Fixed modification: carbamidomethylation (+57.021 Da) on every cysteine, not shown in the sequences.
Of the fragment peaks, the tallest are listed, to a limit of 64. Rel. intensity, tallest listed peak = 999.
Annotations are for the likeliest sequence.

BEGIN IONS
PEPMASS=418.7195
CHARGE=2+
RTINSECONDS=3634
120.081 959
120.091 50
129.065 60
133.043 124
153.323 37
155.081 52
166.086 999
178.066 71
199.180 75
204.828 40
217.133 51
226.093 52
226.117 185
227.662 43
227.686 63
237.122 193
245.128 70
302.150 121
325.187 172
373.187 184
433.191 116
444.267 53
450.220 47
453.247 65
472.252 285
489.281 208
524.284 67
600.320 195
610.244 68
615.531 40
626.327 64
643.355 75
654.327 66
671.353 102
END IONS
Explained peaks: 166.086 is y1 +F; 237.122 is y2 +A; 245.128 is b2 +FP; 373.187 is b3 +Q; 472.252 is b4 +V; 600.320 is b5 +Q; 671.353 is b6 +A; 654.327 is b6-NH3; 217.133 is a2; 643.355 is a6; 226.117 is int PQ; 325.187 is int PQV; 453.247 is int PQVQ; 524.284 is int PQVQA; 120.081 is F immonium
Assignment: FPQVQAF, probable, 95%
Modifications: none; Molecular formula: C41H57N9O10; Monoisotopic mass: 835.4228 Da; Explained intensity: 73%; Bond coverage: 5 of 6; Taxon: Homo sapiens; Observed mass: 835.424 Da

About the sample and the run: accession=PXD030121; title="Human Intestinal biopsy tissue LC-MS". organism=Homo sapiens. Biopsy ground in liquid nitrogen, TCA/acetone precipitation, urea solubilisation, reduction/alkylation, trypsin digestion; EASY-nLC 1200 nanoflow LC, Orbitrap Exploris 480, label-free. Experimental condition: material: colon biopsy tissue; clinical group: severe ulcerative colitis; treatment: none (no infliximab history). The protease here was trypsin. Run on Orbitrap Exploris 480, fragmented with HCD.